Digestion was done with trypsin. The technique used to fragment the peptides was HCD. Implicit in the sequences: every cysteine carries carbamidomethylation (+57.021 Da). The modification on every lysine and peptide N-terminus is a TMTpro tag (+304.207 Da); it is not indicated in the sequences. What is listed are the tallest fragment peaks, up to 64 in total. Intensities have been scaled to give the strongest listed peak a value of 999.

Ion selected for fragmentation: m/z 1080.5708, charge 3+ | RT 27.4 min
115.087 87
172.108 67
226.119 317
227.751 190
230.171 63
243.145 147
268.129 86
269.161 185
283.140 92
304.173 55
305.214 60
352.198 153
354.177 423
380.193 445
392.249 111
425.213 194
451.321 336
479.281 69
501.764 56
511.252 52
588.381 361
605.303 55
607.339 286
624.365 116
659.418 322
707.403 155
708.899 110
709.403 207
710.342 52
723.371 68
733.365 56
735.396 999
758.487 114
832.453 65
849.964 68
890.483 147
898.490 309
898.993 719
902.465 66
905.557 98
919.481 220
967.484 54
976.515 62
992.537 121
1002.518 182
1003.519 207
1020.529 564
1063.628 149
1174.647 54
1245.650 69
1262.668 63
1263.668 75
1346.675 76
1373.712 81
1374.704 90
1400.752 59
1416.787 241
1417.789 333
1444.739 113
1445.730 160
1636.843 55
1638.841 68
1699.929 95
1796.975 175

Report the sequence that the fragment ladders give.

The 3+ precursor at m/z 1080.5708 corresponds to a neutral mass of 3238.691 Da.

y ladder, starting at 19.018 for water plus a proton, read from the C-terminus:
y1 451.321: +432.303 = K(+304.21)
y2 588.381: +137.060 = H
y3 659.418: +71.037 = A
y4 758.487: +99.069 = V
y5 905.557: +147.070 = F
y7 1063.628: +158.071 = a gap, perhaps A + S, or G + T
y? 1416.787: +353.159 = a gap (residues unknown)
From the final y ion to the whole peptide (MH+): 1822.91 = a gap (residues unknown)

From the N-terminus, the b series, with one proton (1.007) as its origin:
b1 392.249: +391.242 = S with the terminal +304.21
b2 479.281: +87.032 = S
b3 607.339: +128.058 = Q
b4 735.396: +128.057 = Q
b5 832.453: +97.057 = P
b6 919.481: +87.028 = S
b7 1020.529: +101.048 = T
b9 1245.650: +225.121 = a gap, perhaps P + Q
b10 1373.712: +128.062 = Q
b11 1444.739: +71.027 = A
b13 1638.841: +194.102 = a gap consistent with P + P

The complement of y 1416.787 lies 185.08 from b 1638.841: a gap, perhaps A + N, or G + Q

That gives SSQQPST[225.121 Da]QA[194.102 Da][185.08 Da][353.159 Da][158.071 Da]FVAHK; these steps do not settle the rest.

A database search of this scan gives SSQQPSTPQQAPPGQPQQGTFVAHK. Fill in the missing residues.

225.121: PQ, 225.111 by calculation
194.102: PP, 194.106 by calculation
185.08: GQ, 185.080 by calculation
353.159: PQQ, 353.170 by calculation
158.071: GT, 158.069 by calculation
The peptide's calculated mass is 3238.698 Da.

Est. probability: 0.99
Peak annotations: 451.321 (y1), 588.381 (y2), 659.418 (y3), 758.487 (y4), 905.557 (y5), 1063.628 (y7), 1416.787 (y10), 708.899 (y10²⁺), 849.964 (y13²⁺), 898.490 (y14²⁺), 392.249 (b1), 479.281 (b2), 607.339 (b3), 735.396 (b4), 832.453 (b5), 919.481 (b6), 1020.529 (b7), 1245.650 (b9), 1373.712 (b10), 1444.739 (b11), 1638.841 (b13), 1174.647 (y8-NH3), 902.465 (b6-NH3), 1002.518 (b7-H2O), 707.403 (a4), 992.537 (a7), 226.119 (int(QP)), 283.140 (int(PGQ)), 354.177 (int(QQP)), 380.193 (int(PPGQ)), 425.213 (int(PQQA)), 511.252 (int(PSTPQ)), 605.303 (int(PPGQPQ)), 305.214 (intact tag), 1003.519 (b7-H2O M+1), 1374.704 (b10 M+1), 1417.789 (y10 M+1), 1445.730 (b11 M+1)